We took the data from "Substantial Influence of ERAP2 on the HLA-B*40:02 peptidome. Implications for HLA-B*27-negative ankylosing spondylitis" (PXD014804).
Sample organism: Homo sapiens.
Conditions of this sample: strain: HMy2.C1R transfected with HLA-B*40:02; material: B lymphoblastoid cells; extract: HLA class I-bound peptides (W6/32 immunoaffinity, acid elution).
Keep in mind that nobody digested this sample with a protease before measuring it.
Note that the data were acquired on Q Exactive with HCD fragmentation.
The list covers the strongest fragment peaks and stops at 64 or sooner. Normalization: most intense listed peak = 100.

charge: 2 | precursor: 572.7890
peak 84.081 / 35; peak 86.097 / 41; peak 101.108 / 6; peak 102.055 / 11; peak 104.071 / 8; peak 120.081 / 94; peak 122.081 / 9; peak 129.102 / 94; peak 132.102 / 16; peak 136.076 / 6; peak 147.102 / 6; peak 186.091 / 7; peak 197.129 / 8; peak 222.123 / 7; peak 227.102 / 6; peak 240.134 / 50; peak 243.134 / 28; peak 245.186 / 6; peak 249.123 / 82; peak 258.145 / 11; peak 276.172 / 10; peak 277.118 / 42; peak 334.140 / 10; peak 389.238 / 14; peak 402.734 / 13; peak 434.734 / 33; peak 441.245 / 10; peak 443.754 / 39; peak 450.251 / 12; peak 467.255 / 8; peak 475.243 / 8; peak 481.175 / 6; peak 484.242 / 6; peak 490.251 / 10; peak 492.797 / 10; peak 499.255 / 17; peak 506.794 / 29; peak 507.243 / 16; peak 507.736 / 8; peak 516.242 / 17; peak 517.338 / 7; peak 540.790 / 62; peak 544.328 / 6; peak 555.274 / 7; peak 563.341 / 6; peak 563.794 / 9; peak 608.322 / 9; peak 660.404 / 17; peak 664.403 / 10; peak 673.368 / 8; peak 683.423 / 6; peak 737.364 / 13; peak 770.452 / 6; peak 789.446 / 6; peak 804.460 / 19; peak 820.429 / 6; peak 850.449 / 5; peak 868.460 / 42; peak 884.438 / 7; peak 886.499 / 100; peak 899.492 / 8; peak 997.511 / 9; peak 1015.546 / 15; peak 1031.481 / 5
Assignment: FEGM[+15.9949]FKKEL
How sure: 99%
Runners-up: none
Modifications: oxidation on M4; Chemical formula: C53H81N11O15S; Theoretical neutral mass: 1143.5634 Da; Explained intensity: 58%; Bond coverage: 8 of 8; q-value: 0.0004; From protein: ER membrane protein complex subunit 3 (EMC3, Q9P0I2); Protein positions: 248-256; Measured neutral mass: 1143.563 Da; Order taken from the database: none
Annotated peaks: 84.08 [imm K-NH3], 86.10 [imm L/I], 101.11 [imm K], 102.06 [imm E], 120.08 [imm F], 132.10 [y1], 240.13 [internal-KE-H2O], 243.13 [y2-H2O], 249.12 [a2], 258.15 [internal-KE], 276.17 [internal-FK], 277.12 [b2], 334.14 [b3], 389.24 [y3], 402.73 [y7-CH4SO²⁺], 434.73 [y7²⁺], 467.26 [y8-CH4SO²⁺], 481.18 [b4], 490.25 [y8-H2O²⁺], 499.26 [y8²⁺], 507.24 [b8²⁺], 517.34 [y4], 540.79 [parent-CH4SO²⁺], 664.40 [y5], 804.46 [y7-CH4SO], 850.45 [y7-H2O], 868.46 [y7], 884.44 [b7], 997.51 [y8]